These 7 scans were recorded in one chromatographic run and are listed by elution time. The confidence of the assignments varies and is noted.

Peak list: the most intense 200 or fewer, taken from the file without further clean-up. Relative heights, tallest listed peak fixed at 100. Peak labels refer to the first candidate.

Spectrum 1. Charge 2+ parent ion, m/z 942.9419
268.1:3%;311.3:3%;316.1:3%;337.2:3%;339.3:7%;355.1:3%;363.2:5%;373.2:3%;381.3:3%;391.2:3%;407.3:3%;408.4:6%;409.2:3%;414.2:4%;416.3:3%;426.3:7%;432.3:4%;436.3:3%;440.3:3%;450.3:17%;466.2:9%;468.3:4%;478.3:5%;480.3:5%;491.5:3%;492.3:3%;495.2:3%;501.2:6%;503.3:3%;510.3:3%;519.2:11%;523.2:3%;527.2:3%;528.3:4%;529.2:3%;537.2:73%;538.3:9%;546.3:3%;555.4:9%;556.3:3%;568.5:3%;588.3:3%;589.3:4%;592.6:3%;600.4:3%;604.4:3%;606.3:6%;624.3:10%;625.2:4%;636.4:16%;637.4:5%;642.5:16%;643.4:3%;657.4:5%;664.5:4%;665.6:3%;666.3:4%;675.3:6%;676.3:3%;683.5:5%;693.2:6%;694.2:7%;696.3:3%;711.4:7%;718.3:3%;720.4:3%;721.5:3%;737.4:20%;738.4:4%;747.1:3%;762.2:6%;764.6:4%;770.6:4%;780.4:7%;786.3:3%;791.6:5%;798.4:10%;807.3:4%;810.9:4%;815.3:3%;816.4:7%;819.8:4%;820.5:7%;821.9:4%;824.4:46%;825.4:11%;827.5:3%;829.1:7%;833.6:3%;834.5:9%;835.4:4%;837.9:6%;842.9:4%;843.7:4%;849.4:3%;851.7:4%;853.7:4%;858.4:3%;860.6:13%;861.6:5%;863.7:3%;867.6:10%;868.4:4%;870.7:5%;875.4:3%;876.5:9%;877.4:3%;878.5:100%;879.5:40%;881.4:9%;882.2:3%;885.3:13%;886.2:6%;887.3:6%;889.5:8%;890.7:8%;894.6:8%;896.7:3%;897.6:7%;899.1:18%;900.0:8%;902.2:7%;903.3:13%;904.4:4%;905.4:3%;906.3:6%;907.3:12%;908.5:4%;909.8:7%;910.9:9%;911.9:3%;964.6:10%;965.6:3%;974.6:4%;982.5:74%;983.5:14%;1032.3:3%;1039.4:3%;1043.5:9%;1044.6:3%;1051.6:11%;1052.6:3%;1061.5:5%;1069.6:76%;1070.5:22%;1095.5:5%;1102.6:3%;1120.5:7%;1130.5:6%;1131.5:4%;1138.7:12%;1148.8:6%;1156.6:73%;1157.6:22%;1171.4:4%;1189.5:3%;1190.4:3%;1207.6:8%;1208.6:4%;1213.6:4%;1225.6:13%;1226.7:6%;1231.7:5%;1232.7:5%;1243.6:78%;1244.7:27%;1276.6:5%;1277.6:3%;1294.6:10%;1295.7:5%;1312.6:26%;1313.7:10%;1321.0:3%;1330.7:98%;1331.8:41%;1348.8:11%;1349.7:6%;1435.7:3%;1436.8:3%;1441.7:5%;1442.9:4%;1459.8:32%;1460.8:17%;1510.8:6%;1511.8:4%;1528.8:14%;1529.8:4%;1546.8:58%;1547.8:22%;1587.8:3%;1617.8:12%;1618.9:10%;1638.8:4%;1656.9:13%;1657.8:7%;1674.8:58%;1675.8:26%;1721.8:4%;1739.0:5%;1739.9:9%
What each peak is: 1330.7 [y_14], 1243.6 [y_13], 1069.6 [y_11], 982.5 [y_10], 1156.6 [y_12], 537.2 [y_5], 1674.8 [y_18], 1546.8 [y_16], 824.4 [y_8], 1331.8 [y_14 iso1], 1459.8 [y_15], 1244.7 [y_13 iso1], 1312.6 [y_14-H2O], 1675.8 [y_18 iso1], 1070.5 [y_11 iso1], 1157.6 [y_12 iso1], 1547.8 [y_16 iso1], 737.4 [y_7], 1460.8 [y_15 iso1], 450.3 [y_4], 642.5 [b_7], 636.4 [y_6], 1528.8 [y_16-H2O], 983.5 [y_10 iso1], 903.3 [b_10], 1225.6 [y_13-H2O], 1138.7 [y_12-H2O], 1617.8 [y_17], 1348.8 [b_15], 519.2 [y_5-H2O], 1051.6 [y_11-H2O], 825.4 [y_8 iso1], 964.6 [y_10-H2O], 798.4 [b_9-H2O], 624.3 [b_7-H2O], 1313.7 [y_14-H2O iso1], 1618.9 [y_17 iso1], 555.4 [b_6], 1043.5 [b_12-H2O], 538.3 [y_5 iso1], 894.6 [y_19^2+], 426.3 [b_5], 816.4 [b_9], 339.3 [b_4], 711.4 [b_8-H2O], 1130.5 [b_13-H2O], 1349.7 [b_15 iso1], 1226.7 [y_13-H2O iso1], 637.4 [y_6 iso1], 1231.7 [b_14-H2O], 1061.5 [b_12], 1232.7 [b_14-H2O iso1], 363.2 [y_3], 738.4 [y_7 iso1], 432.3 [y_4-H2O], 1131.5 [b_13-H2O iso1], 625.2 [b_7-H2O iso1], 904.4 [b_10 iso1], 1435.7 [b_16], 643.4 [b_7 iso1], 556.3 [b_6 iso1], 720.4 [y_7-NH3], 311.3 [a_4], 1436.8 [b_16 iso1], 1044.6 [b_12-H2O iso1]
Top hit: PIGASESSSSGTSTVSSTDK
How sure: 99%
PTMs: none | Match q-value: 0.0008

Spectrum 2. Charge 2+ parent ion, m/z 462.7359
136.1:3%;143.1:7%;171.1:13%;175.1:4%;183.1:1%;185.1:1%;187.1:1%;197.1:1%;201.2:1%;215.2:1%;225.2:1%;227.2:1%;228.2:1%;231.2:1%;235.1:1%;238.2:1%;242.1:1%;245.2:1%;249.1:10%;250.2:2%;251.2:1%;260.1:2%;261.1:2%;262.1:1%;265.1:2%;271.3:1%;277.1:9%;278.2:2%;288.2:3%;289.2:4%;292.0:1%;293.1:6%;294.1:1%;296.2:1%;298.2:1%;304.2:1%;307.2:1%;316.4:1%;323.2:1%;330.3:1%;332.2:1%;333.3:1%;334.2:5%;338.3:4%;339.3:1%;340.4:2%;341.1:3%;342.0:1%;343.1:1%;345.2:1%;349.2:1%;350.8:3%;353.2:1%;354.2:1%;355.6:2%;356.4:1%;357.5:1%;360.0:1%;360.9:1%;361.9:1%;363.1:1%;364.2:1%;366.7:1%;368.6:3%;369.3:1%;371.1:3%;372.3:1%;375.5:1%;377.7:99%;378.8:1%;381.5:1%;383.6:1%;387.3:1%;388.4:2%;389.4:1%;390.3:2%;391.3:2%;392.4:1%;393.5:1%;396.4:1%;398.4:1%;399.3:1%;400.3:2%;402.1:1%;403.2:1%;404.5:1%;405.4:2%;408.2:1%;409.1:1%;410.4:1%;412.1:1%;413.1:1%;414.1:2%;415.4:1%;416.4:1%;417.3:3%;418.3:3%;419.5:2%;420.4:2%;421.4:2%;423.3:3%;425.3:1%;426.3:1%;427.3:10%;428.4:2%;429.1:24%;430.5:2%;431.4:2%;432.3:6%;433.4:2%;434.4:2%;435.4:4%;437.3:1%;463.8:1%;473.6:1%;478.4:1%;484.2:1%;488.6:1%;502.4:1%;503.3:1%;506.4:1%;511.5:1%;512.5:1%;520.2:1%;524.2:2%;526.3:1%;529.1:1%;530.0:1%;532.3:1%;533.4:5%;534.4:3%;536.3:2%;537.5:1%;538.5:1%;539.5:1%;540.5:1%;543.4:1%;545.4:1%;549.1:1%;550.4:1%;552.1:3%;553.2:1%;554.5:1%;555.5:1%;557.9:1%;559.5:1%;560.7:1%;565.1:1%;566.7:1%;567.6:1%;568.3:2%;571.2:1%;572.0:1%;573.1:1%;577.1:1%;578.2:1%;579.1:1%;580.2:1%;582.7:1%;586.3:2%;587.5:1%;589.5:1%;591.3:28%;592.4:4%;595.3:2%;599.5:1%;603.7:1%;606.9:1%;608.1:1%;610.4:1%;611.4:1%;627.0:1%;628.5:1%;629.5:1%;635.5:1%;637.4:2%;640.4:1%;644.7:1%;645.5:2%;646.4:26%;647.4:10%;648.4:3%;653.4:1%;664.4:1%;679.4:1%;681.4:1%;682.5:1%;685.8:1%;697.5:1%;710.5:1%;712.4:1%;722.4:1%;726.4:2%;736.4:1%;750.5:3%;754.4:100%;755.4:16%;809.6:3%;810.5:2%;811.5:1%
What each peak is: no ion series assigned
Top hit: no confident match

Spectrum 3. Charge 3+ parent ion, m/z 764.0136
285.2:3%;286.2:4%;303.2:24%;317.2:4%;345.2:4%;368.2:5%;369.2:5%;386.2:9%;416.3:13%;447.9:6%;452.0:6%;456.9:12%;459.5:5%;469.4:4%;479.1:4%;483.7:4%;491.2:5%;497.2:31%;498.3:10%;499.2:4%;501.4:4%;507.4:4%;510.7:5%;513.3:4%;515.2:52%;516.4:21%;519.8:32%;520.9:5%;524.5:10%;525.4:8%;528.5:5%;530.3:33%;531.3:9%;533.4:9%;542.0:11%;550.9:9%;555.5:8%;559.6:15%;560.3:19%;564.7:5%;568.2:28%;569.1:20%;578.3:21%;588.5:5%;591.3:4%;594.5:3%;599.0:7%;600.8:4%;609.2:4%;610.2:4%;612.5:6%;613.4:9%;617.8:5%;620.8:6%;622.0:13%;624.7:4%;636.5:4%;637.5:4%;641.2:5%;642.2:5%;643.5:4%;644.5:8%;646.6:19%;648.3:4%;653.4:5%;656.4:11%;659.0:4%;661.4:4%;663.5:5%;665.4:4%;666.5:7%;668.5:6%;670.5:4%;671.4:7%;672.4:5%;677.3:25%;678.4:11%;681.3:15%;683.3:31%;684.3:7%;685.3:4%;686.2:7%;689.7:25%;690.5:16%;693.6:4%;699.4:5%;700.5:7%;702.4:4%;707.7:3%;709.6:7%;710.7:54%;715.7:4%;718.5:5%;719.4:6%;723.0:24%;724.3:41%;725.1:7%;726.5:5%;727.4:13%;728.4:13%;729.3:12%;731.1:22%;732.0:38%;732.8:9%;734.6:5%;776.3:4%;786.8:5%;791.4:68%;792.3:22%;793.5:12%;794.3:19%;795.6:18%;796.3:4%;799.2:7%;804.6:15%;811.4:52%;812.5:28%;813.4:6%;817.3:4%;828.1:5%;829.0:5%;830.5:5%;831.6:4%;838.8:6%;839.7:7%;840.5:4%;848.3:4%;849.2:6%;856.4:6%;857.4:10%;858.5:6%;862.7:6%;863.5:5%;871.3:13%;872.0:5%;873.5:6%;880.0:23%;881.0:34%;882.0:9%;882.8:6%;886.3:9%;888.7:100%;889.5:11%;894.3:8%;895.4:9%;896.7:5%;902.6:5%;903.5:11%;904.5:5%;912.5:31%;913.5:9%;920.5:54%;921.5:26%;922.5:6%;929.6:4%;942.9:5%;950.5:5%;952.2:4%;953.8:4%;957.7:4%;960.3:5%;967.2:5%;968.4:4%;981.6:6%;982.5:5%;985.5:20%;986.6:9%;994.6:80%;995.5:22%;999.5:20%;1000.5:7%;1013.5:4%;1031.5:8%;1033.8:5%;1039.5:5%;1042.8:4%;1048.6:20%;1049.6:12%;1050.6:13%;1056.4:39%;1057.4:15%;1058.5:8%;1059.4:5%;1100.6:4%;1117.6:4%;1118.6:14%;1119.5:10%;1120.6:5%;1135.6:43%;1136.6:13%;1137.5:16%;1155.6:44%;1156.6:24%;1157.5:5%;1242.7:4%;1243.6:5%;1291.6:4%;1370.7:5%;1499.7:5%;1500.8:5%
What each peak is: 888.7 [y_16^2+], 994.6 [b_18^2+], 791.4 [y_6], 920.5 [y_7], 710.7 [y_19^3+], 811.4 [b_7], 515.2 [b_4], 1155.6 [b_11], 1135.6 [y_9], 1056.4 [b_10], 881.0 [b_16^2+], 530.3 [y_4], 519.8 [b_10-H2O^2+], 912.5 [b_8], 497.2 [b_4-H2O], 683.3 [b_6], 568.2 [y_9^2+], 812.5 [b_7 iso1], 921.5 [y_7 iso1], 677.3 [y_5], 1156.6 [b_11 iso1], 303.2 [y_2], 792.3 [y_6 iso1], 578.3 [b_11^2+], 516.4 [b_4 iso1], 985.5 [b_18-H2O^2+], 999.5 [b_9], 1048.6 [y_8], 646.6 [y_11^2+], 794.3 [b_7-NH3], 1137.5 [b_11-H2O], 1057.4 [b_10 iso1], 804.6 [y_14^2+], 1118.6 [y_9-NH3], 622.0 [b_12^2+], 1136.6 [y_9 iso1], 416.3 [y_3], 456.9 [b_8^2+], 1049.6 [y_8 iso1], 678.4 [y_5 iso1], 498.3 [b_4-H2O iso1], 1119.5 [y_9-NH3 iso1], 913.5 [b_8 iso1], 386.2 [b_3], 531.3 [y_4 iso1], 895.4 [b_8-NH3], 684.3 [b_6 iso1], 1000.5 [b_9 iso1], 1500.8 [b_14 iso1], 1499.7 [b_14], 1117.6 [y_9-H2O], 1291.6 [y_11]
Top hit: C(cam)N(-nh3)KEPAQTSGVSQENM(ox)NLQR
How sure: 55%

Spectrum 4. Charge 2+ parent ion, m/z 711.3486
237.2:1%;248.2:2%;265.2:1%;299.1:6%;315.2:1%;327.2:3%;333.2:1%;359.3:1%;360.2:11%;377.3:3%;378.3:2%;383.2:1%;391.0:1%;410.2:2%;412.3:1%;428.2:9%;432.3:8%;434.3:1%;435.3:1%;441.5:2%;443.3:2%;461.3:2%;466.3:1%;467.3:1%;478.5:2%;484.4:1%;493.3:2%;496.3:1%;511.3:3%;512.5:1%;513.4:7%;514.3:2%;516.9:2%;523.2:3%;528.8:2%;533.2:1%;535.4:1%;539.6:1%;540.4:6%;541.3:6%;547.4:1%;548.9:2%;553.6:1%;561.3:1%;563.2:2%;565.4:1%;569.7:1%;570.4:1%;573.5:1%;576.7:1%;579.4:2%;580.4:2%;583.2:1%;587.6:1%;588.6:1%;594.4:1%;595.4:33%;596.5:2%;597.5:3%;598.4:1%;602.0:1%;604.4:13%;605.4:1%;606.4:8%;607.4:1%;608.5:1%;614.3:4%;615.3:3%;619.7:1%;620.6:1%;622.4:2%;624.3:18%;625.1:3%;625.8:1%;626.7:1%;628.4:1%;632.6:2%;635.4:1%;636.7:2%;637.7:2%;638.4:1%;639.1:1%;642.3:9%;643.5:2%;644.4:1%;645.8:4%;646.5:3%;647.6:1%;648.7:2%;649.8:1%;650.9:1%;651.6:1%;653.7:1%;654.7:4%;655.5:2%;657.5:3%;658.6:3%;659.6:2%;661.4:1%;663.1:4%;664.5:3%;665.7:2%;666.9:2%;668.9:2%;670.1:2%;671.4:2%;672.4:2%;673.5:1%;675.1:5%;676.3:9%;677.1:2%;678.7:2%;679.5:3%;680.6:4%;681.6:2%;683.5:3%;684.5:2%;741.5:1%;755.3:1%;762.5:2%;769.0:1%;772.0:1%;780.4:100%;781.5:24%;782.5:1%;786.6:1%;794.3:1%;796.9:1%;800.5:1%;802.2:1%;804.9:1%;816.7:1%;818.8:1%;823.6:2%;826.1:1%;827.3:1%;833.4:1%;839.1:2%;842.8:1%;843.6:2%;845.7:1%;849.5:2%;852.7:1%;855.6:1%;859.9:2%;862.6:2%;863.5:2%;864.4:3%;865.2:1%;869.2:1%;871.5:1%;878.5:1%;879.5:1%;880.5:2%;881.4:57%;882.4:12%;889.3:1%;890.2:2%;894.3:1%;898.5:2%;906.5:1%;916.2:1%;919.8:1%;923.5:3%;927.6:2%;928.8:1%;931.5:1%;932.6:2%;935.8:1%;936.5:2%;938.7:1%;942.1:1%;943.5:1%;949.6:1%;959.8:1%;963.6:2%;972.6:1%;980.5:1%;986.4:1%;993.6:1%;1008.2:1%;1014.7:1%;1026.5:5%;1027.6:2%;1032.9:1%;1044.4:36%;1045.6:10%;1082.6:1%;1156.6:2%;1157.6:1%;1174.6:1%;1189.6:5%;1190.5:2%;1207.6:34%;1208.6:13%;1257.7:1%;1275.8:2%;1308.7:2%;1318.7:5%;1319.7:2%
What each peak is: 780.4 [y_6], 881.4 [y_7], 1044.4 [y_8], 1207.6 [y_9], 595.4 [y_9-H2O^2+], 781.5 [y_6 iso1], 624.3 [b_5-H2O], 604.4 [y_9^2+], 1208.6 [y_9 iso1], 360.2 [b_3-H2O or y_3-NH3], 642.3 [b_5], 513.4 [a_4], 540.4 [y_4], 541.3 [b_4], 1189.6 [y_9-H2O], 1026.5 [y_8-H2O], 377.3 [y_3], 625.1 [b_5-H2O iso1], 1027.6 [y_8-H2O iso1], 1308.7 [y_10], 248.2 [y_2], 1156.6 [b_9-H2O], 643.5 [b_5 iso1], 1190.5 [y_9-H2O iso1], 1157.6 [b_9-H2O iso1]
Top hit: LTYYTPE(me)YETK
How sure: 90%
PTMs: methylation on E7 | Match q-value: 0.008

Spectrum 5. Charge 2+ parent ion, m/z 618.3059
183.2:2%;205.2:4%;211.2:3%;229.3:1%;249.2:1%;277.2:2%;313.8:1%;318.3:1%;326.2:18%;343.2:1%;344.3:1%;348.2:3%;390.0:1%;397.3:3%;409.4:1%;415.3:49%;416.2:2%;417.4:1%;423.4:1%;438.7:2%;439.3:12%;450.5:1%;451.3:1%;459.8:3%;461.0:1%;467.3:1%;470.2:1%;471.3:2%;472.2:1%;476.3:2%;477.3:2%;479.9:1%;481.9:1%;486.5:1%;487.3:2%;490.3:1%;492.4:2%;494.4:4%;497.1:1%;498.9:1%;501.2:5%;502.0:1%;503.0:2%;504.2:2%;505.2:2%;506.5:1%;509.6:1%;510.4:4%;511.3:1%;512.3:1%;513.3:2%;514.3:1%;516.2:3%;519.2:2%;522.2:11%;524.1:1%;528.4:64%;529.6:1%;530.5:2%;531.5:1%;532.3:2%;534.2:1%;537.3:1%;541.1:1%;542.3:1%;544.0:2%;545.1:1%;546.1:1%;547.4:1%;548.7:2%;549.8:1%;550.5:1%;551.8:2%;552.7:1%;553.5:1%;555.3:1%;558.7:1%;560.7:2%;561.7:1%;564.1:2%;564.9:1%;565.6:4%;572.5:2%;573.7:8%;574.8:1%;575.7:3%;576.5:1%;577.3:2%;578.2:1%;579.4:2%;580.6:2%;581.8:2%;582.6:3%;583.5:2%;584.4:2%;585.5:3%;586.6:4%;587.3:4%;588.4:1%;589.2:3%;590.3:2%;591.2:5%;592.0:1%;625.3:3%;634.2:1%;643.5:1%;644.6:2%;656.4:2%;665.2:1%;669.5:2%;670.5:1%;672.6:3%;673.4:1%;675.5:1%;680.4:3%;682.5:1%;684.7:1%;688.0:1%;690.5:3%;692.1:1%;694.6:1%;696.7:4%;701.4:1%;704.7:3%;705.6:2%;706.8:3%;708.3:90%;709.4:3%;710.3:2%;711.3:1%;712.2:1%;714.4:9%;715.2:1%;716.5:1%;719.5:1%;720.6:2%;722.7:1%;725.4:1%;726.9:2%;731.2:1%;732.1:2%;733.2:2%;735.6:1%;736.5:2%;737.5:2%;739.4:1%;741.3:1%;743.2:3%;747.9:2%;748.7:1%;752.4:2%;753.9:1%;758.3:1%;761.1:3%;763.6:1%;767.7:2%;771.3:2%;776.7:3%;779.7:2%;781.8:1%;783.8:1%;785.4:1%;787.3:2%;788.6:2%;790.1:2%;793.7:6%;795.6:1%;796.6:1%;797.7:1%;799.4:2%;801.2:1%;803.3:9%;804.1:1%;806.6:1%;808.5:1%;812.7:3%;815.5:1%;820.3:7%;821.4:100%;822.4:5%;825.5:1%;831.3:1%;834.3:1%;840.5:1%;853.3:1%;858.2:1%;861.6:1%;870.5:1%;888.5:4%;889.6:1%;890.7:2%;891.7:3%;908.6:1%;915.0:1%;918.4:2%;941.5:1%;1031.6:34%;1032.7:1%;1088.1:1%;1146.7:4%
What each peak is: 821.4 [b_7], 708.3 [b_6], 528.4 [y_5], 415.3 [y_4], 1031.6 [b_9], 522.2 [b_4], 714.4 [y_7], 803.3 [b_7-H2O], 822.4 [b_7 iso1], 888.5 [y_8], 1146.7 [b_10], 205.2 [y_2], 494.4 [a_4], 680.4 [a_6], 709.4 [b_6 iso1], 397.3 [y_4-H2O], 348.2 [b_3], 918.4 [b_8], 416.2 [y_4 iso1], 277.2 [b_2], 1032.7 [b_9 iso1], 529.6 [y_5 iso1], 715.2 [y_7 iso1], 889.6 [y_8 iso1], 804.1 [b_7-H2O iso1]
Top hit: IYAC(pam)GELPLDA
How sure: 90%
PTMs: propionamide on C4 | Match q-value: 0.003

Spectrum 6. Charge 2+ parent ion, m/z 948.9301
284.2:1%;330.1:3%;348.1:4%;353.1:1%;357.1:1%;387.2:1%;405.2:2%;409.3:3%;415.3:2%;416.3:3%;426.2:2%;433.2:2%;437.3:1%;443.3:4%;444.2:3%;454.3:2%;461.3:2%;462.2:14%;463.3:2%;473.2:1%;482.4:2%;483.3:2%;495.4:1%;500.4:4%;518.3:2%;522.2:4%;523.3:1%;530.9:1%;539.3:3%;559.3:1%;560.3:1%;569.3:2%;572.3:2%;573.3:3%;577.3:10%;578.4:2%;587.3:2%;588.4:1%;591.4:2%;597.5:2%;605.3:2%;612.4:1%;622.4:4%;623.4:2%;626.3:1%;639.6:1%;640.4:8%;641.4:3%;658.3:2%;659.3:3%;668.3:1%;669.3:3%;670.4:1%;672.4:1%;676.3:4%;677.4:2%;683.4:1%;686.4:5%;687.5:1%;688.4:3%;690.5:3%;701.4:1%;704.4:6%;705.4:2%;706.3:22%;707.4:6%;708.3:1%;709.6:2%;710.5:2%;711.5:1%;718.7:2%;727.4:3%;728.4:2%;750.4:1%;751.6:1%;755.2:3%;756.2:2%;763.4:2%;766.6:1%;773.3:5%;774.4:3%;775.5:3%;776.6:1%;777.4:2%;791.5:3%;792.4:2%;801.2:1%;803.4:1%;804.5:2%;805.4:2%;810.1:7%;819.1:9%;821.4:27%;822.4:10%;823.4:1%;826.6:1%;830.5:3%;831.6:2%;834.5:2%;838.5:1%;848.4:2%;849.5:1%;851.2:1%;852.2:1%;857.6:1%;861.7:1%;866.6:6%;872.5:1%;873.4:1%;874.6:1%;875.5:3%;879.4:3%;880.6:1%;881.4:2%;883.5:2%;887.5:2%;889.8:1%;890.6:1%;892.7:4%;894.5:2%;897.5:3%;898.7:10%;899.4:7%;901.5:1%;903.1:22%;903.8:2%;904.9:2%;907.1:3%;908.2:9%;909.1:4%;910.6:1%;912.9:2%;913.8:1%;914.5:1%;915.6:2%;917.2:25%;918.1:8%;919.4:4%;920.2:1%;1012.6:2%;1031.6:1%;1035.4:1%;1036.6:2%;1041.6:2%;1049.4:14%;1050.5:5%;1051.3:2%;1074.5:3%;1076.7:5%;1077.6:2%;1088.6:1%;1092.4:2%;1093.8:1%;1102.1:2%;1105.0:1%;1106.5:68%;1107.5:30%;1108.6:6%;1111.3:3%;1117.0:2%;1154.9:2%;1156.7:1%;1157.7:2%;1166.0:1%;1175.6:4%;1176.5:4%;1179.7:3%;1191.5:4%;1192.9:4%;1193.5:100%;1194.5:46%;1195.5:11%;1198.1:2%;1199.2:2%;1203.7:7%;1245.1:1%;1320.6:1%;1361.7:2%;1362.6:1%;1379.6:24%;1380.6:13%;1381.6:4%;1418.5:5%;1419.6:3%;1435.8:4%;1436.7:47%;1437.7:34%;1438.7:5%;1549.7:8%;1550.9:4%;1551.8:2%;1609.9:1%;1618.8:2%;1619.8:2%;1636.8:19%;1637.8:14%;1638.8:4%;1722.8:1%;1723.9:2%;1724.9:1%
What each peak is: 1193.5 [y_10], 1106.5 [y_9], 1436.7 [y_12], 1194.5 [y_10 iso1], 1437.7 [y_12 iso1], 1107.5 [y_9 iso1], 821.4 [y_6], 1379.6 [y_11], 706.3 [y_5], 1636.8 [y_14], 1637.8 [y_14 iso1], 1049.4 [y_8], 462.2 [y_3], 1380.6 [y_11 iso1], 822.4 [y_6 iso1], 577.3 [y_4], 819.1 [y_14^2+], 1549.7 [y_13], 704.4 [b_6], 707.4 [y_5 iso1], 686.4 [b_6-H2O], 1050.5 [y_8 iso1], 1175.6 [y_10-H2O], 348.1 [b_3], 676.3 [a_6], 1191.5 [b_11], 1550.9 [y_13 iso1], 443.3 [b_4-H2O], 500.4 [b_5-H2O], 330.1 [b_3-H2O], 688.4 [y_5-H2O], 830.5 [b_8-H2O], 433.2 [a_4], 848.4 [b_8], 463.3 [y_3 iso1], 578.4 [y_4 iso1], 705.4 [b_6 iso1], 687.5 [b_6-H2O iso1], 849.5 [b_8 iso1]
Top hit: LM(ox)SLGWSGLDDEDC(pam)IR
How sure: 70%

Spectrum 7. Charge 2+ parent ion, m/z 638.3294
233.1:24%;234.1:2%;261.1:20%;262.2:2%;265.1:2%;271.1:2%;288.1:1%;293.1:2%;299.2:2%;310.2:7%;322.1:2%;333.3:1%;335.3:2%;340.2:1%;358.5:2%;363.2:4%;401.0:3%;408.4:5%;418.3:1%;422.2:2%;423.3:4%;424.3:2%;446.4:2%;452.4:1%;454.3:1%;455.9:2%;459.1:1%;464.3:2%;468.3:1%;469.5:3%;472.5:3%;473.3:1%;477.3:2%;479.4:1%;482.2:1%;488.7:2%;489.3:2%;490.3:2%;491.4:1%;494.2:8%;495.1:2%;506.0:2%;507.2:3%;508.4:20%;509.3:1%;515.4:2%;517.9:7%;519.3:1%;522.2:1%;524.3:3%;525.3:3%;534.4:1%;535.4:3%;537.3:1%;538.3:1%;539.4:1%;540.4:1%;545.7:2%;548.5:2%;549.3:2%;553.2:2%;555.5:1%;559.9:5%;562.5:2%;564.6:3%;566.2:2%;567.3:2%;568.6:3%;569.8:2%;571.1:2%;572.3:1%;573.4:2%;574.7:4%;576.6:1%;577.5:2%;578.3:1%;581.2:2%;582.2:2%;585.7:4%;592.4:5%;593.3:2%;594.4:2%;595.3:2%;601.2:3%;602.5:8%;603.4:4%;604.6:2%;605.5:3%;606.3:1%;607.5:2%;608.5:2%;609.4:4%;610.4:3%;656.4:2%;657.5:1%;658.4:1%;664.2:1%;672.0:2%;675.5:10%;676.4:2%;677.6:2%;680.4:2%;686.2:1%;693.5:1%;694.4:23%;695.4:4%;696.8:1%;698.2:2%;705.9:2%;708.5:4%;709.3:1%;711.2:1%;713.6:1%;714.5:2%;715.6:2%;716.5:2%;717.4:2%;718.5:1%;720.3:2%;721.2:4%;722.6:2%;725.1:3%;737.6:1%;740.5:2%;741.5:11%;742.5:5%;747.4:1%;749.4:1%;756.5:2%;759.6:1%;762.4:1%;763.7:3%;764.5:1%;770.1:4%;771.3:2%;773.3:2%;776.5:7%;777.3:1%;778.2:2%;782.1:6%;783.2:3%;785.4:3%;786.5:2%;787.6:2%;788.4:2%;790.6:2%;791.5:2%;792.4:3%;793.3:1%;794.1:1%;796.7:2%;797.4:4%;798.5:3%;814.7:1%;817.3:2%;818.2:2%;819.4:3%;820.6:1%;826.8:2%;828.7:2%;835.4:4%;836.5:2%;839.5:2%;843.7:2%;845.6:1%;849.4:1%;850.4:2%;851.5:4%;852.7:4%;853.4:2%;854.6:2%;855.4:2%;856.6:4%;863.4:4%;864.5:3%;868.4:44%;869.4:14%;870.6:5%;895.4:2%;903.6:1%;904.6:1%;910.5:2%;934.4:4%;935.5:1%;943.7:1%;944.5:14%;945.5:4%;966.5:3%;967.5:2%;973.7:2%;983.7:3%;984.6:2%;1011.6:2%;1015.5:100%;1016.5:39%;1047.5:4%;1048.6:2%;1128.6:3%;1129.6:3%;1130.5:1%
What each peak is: 1015.5 [y_8], 868.4 [y_7], 1016.5 [y_8 iso1], 233.1 [a_2], 694.4 [y_6], 261.1 [b_2], 508.4 [y_8^2+], 869.4 [y_7 iso1], 494.2 [y_4], 310.2 [y_2], 695.4 [y_6 iso1], 835.4 [b_7-H2O], 423.3 [y_3], 966.5 [b_8], 1128.6 [y_9], 495.1 [y_4 iso1], 967.5 [b_8 iso1], 836.5 [b_7-H2O iso1]
Top hit: FLFC(pam)AEAIYK
How sure: 75%

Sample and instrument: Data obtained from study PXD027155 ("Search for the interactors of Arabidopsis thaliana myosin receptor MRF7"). The biological material was derived from Arabidopsis thaliana. The sample: strain: Col-0; material: whole seedlings; genotype: overexpression of GFP-ΔMRF7 (lacking DUF593); treatment: GFP-Trap pull-down; time: 2 weeks; medium: half-strength MS agar; extract: GFP-Trap co-immunoprecipitate, in-gel trypsin digest. The proteins had been digested by trypsin. Spectra from LTQ Orbitrap Velos, fragmentation method CID. Fragments were measured at unit resolution, so match them within 0.5 m/z.